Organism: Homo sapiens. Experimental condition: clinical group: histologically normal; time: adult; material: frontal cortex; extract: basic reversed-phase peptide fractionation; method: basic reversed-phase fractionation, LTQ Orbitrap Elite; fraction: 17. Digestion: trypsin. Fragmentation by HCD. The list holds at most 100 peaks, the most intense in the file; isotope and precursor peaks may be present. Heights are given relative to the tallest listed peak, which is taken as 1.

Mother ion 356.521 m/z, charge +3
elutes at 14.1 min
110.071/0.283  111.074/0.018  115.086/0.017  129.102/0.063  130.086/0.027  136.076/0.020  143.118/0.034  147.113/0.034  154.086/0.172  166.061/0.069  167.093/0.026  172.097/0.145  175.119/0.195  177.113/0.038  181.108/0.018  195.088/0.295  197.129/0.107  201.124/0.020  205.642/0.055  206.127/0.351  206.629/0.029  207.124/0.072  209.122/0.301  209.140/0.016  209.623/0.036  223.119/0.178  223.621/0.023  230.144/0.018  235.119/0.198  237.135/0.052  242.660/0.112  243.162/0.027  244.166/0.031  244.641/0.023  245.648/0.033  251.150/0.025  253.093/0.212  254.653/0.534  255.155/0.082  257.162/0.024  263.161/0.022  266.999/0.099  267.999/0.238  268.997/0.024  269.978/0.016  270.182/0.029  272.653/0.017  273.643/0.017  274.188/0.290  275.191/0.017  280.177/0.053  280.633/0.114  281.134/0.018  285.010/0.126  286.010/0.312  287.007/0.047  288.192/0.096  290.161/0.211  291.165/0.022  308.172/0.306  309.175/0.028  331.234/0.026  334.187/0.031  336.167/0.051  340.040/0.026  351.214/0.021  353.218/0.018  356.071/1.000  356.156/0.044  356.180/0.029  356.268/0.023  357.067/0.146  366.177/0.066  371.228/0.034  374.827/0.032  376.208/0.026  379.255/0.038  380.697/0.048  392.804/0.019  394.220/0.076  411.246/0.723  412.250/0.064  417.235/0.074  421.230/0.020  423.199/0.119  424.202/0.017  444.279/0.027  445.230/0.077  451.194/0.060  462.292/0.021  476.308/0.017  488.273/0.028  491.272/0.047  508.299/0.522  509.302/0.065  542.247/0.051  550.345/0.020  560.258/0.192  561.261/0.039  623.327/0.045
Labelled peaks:
411.246: y3
254.653: y4++
508.299: y4
206.127: y3++
308.172: b3
195.088: b2
274.188: y2
110.071: Imm-H
253.093: int HD
290.161: b3-H2O
235.119: int PH
175.119: y1
560.258: b5
223.119: b4++
423.199: int GIHD
280.633: b5++
255.155: y4++ isotope
445.230: b4
394.220: y3-NH3
417.235: a4
207.124: int PH-CO
366.177: int IHD
509.302: y4 isotope
412.250: y3 isotope
280.177: a3
237.135: int HV
542.247: b5-H2O
380.697: y6++
491.272: y4-NH3
623.327: y5
561.261: b5 isotope
334.187: int PHV
206.629: y3++ isotope
309.175: b3 isotope
167.093: a2
251.150: int IH
257.162: y2-NH3
223.621: b4++ isotope
291.165: b3-H2O isotope
111.074: Imm-H isotope
281.134: b5++ isotope
424.202: int GIHD isotope
275.191: y2 isotope
209.140: int HV-CO
Shortlist:
1. HGIHDPHVR: 99%
PTMs: none; Formula: C46H70N18O12; Theoretical neutral mass: 1066.5421 Da; Measured neutral mass: 1066.541 Da; Order not fixed by the main ion series: H1-G2